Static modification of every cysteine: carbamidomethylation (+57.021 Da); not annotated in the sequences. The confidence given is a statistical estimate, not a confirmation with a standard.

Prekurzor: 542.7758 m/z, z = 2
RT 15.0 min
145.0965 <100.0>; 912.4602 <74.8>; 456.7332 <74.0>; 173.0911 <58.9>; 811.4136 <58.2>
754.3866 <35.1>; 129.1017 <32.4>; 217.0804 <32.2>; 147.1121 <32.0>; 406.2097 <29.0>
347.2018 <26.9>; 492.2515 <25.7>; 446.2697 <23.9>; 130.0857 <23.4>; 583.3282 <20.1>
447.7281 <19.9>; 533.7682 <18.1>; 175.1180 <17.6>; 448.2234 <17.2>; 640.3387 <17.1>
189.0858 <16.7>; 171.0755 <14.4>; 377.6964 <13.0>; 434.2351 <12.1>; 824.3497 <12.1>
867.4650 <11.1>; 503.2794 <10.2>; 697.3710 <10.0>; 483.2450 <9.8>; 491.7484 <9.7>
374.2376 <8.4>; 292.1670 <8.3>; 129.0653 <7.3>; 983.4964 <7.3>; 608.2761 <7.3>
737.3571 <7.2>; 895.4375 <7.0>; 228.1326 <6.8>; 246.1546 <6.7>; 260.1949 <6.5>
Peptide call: TATGGNHVTAR
Confidence: near certain
Modified residues: none
Chemical formula: C43H73N17O16
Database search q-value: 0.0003
Taxon: Mus musculus
Neutral mass: 1083.537 Da
Termini: one end was not made by the enzyme
Ions assigned: a2 at 145.10; y9 at 912.46; y9++ at 456.73; b2 at 173.09; y8 at 811.41; y7 at 754.39; y8++ at 406.21; y3 at 347.20; y10++ at 492.25; y4 at 446.27; y5 at 583.33; y9-H2O++ at 447.73; p-H2O++ at 533.77; y1 at 175.12; y9-NH3++ at 448.22; y7++ at 377.70; y6 at 697.37; y10-H2O++ at 483.25; y5++ at 292.17; y10 at 983.50; y9-NH3 at 895.44; y2 at 246.15

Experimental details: Species sampled: Mus musculus. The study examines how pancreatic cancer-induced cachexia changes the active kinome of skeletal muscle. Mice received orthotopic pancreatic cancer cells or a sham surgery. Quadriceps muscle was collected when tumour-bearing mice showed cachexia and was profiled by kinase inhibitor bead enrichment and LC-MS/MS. The sample: strain: C57BL/6J; material: quadriceps muscle; extract: multiplexed kinase inhibitor bead enrichment. The protease here was trypsin. The spectra come from Q Exactive HF, and fragmentation was by HCD.